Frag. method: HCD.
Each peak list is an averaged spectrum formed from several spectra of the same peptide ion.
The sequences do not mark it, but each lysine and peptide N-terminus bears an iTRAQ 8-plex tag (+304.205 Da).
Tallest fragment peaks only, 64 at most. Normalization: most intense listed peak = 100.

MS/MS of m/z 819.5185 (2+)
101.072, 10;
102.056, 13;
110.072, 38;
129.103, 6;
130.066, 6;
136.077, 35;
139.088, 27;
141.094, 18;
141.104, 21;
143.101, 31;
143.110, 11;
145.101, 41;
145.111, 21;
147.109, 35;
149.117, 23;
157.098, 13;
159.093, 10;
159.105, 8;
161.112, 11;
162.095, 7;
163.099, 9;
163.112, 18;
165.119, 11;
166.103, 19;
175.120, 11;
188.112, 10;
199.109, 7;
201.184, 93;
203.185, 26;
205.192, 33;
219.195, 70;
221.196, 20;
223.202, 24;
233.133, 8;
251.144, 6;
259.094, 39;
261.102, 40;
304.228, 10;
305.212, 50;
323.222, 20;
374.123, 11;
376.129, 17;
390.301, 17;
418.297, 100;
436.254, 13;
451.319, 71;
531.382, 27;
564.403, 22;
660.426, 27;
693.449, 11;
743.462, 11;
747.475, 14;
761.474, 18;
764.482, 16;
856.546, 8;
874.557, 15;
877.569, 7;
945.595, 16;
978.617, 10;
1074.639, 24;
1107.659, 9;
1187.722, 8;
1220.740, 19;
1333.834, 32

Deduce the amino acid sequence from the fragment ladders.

A precursor at m/z 819.5185 with charge 2+ means a neutral mass of 1637.022 Da.

y series | from C-terminus | start H2O + H+ (19.018):
y1 451.319: +432.301 = K(+304.21)
y2 564.403: +113.084 = L/I
y3 693.449: +129.046 = E
y4 764.482: +71.033 = A
y5 877.569: +113.087 = L/I
y6 978.617: +101.048 = T
y7 1107.659: +129.042 = E
y8 1220.740: +113.081 = L/I
From the last y ion to the whole peptide (MH+): 417.29 = L/I with the terminal +304.21

For the b series, read from the N-terminus and start from a proton (1.007):
b1 418.297: +417.290 = L/I with the terminal +304.21
b2 531.382: +113.085 = L/I
b3 660.426: +129.044 = E
b4 761.474: +101.048 = T
b5 874.557: +113.083 = L/I
b6 945.595: +71.038 = A
b7 1074.639: +129.044 = E
b8 1187.722: +113.083 = L/I
Step from the final b ion to the whole peptide (MH+ - H2O): 432.30 = K(+304.21)

It matches ILETLAEIK, which is 1637.022 Da by calculation. The ladders do not distinguish L from I.

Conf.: very high
Peak labels:
ion	m/z
immonium E	102.056
tag ion	305.212
a1	390.301
b1	418.297
y1	451.319
b2	531.382
y2	564.403
b3	660.426
y3	693.449
b4-H2O	743.462
b4	761.474
y4	764.482
b5-H2O	856.546
b5	874.557
y5	877.569
b6	945.595
y6	978.617
b7	1074.639
y7	1107.659
b8	1187.722
y8	1220.740